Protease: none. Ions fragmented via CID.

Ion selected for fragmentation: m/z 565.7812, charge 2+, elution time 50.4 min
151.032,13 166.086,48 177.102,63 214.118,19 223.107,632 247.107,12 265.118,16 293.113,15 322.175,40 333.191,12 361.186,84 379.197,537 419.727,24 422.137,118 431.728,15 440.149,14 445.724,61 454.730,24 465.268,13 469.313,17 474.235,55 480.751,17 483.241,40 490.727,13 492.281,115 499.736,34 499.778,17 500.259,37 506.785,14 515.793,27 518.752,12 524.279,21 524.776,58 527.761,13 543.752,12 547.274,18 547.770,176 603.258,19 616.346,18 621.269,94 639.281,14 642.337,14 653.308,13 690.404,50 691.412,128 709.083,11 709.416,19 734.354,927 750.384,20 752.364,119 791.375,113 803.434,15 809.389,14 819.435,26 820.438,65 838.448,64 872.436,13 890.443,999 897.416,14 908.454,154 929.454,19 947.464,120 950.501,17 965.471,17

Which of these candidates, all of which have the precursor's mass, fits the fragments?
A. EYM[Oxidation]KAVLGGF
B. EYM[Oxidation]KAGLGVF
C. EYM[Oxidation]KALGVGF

Option C.

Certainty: 99%
Peak labels: 166.086 y1 | 223.107 y2 | 322.175 y3 | 379.197 y4 | 492.281 y5 | 691.412 y7 | 838.448 y8 | 419.727 y8++ | 293.113 b2 | 440.149 b3 | 639.281 b5 | 752.364 b6 | 809.389 b7 | 908.454 b8 | 454.730 b8++ | 965.471 b9 | 483.241 b9++ | 361.186 y4-H2O | 422.137 b3-H2O | 621.269 b5-H2O | 734.354 b6-H2O | 791.375 b7-H2O | 890.443 b8-H2O | 445.724 b8-H2O++ | 947.464 b9-H2O | 474.235 b9-H2O++ | 265.118 a2 | 214.118 GVG internal